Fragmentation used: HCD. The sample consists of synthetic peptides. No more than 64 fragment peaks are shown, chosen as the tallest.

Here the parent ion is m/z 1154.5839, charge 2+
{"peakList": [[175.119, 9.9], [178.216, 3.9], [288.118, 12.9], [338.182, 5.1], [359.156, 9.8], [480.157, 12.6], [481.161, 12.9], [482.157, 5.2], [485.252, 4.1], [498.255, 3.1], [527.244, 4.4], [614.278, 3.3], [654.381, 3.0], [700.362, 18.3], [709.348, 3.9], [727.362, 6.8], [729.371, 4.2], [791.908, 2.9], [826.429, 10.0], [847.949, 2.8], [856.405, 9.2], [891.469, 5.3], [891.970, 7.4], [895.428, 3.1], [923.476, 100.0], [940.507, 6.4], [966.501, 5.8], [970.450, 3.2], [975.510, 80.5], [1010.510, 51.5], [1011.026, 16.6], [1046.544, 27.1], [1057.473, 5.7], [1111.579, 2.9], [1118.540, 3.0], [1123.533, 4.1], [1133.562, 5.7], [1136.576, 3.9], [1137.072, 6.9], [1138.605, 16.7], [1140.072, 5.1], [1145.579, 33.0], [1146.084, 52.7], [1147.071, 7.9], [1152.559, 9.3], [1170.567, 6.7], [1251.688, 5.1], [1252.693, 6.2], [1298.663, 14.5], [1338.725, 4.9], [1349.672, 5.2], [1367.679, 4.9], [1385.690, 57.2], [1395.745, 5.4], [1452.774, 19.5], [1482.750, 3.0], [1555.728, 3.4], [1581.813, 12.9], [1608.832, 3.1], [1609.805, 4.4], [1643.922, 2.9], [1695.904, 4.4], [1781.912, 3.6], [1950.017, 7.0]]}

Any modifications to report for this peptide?
Nope.

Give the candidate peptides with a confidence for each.
1. SEAAPASLEGGSLKSPPPFFYR [very high, 99%]

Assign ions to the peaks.
y1 at 175.119 | b3 at 288.118 | y2 at 338.182 | b4 at 359.156 | y3 at 485.252 | int PASLE at 498.255 | b6 at 527.244 | b7 at 614.278 | b8-H2O at 709.348 | b8 at 727.362 | y5 at 729.371 | y6 at 826.429 | y15 2+ at 847.949 | b9 at 856.405 | y16 2+ at 891.469 | y16 2+ isotope at 891.970 | b10-H2O at 895.428 | y7 at 923.476 | y18-H2O 2+ at 966.501 | b11 at 970.450 | y18 2+ at 975.510 | y8 at 1010.510 | y19 2+ at 1011.026 | y20 2+ at 1046.544 | b12 at 1057.473 | y9 at 1138.605 | parent-H2O 2+ at 1145.579 | parent-NH3 2+ at 1146.084 | b13-H2O at 1152.559 | b13 at 1170.567 | y10 at 1251.688 | y10 isotope at 1252.693 | b14 at 1298.663 | y11 at 1338.725 | b15-H2O at 1367.679 | b15 at 1385.690 | y12 at 1395.745 | y13 at 1452.774 | b16 at 1482.750 | y14 at 1581.813 | y16 at 1781.912 | y18 at 1950.017

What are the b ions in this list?
b3, b4, b6, b7, b8, b9, b11, b12, b13, b14, b15 and b16.

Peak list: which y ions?
y1, y2, y3, y5, y6, y7, y8, y9, y10, y11, y12, y13, y14, y15, y16, y18, y19 and y20.